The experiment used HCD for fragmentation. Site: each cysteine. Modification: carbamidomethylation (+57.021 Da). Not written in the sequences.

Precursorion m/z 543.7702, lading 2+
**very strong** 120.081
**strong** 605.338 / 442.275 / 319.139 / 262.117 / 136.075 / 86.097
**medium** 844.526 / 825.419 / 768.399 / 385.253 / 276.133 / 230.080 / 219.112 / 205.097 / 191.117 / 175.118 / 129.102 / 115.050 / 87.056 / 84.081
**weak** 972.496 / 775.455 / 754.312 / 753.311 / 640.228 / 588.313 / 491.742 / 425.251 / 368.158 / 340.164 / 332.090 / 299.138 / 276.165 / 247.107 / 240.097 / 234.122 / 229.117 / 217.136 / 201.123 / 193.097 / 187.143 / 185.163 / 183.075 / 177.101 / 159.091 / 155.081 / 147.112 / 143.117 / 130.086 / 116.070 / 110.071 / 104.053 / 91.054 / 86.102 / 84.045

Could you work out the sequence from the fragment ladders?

Taking the precursor at m/z 543.7702 with its charge of 2+, we get a neutral mass of 1085.526 Da.

Take water plus a proton (19.018) as the start and read the y series from the C-terminus:
y1 175.118: +156.100 = R
y3 385.253: +210.135 = a gap (could be L/I + P, in either order)
y4 442.275: +57.022 = G
y5 605.338: +163.063 = Y
y6 768.399: +163.061 = Y
y7 825.419: +57.020 = G
y8 972.496: +147.077 = F
The gap from the last y ion to the whole peptide (MH+) is 114.04, which corresponds to a mass that would fit N, or G + G

Beginning at a proton (1.007), read the b ions from the N-terminus:
b(n) 115.050: +114.043 = a mass that would fit N, or G + G
b(n) 262.117: +147.067 = F
b(n) 319.139: +57.022 = G

What the steps support is <gap 114.043>FGYYG<gap 210.135>R; they leave the rest open.

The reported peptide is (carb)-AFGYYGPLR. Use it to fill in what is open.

- (carb)-A: calculated 114.043, observed 114.043
- PL: calculated 210.137, observed 210.135
Calculated mass 1085.529 Da; observed 1085.526 Da.

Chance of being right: 99%
Marked peaks: 86.097: immonium L/I; 87.056: a1; 115.050: b1; 120.081: immonium F; 136.075: immonium Y; 155.081: int GP; 175.118: y1; 177.101: int FG-CO; 205.097: int FG; 234.122: a2; 262.117: b2; 319.139: b3; 368.158: int FGY; 385.253: y3; 425.251: y4-NH3; 442.275: y4; 588.313: y5-NH3; 605.338: y5; 768.399: y6; 825.419: y7; 972.496: y8